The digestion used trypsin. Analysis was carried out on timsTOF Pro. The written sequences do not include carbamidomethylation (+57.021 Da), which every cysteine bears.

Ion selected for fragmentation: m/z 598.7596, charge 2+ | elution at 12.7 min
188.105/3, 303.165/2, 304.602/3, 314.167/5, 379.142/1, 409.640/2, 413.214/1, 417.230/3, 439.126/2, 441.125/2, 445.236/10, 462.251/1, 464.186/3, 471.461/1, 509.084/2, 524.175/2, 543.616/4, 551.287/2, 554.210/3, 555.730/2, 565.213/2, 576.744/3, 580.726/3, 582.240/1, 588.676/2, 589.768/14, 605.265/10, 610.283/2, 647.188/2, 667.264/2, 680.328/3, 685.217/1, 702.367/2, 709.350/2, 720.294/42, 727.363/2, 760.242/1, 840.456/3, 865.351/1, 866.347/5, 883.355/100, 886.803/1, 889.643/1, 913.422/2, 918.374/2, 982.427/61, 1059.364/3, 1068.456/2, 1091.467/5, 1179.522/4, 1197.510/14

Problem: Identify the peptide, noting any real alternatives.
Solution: DVVYDCPNSK (very high, 99%)

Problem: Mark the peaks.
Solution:
b3	314.167
internal YDC	439.126
y4	445.236
y5	605.265
y6	720.294
y7-H2O	865.351
y7	883.355
y8	982.427